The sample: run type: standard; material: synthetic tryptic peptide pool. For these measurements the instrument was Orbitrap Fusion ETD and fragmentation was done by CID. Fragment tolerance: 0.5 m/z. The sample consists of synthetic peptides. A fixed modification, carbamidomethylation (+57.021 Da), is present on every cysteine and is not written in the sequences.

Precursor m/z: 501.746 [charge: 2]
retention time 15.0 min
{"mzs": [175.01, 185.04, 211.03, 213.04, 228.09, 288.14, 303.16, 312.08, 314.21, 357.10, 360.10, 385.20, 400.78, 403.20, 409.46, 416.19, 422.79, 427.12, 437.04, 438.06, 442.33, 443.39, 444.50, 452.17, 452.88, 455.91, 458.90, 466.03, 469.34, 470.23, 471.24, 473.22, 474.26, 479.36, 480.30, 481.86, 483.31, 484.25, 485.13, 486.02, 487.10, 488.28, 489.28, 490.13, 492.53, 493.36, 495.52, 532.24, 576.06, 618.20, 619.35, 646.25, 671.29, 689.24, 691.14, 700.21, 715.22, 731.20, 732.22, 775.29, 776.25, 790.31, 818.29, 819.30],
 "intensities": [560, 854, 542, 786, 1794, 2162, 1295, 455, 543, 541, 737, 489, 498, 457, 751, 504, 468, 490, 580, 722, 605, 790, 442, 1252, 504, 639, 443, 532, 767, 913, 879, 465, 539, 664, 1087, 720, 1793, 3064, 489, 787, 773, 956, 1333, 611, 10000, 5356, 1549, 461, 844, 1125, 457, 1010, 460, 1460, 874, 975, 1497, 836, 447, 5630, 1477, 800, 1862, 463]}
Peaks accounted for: 492.53 precursor-H2O++, 818.29 y7, 689.24 y6, 489.28 y4, 303.16 y2, 618.20 y5, 700.21 b7, 185.04 b2, 360.10 y3, 175.01 y1, 314.21 b3, 357.10 a4, 385.20 b4, 819.30 y7 isotope, 671.29 y6-H2O, 619.35 y5 isotope
Candidates:
#1 LAEAEEGQR (prob. 99%)
Modified residues: none | Calculated mass: 1001.4778 Da | Explained intensity: 31% | Bond coverage: 7 of 8 | Termini: one end was not made by the enzyme | Order taken from the database: L1-A2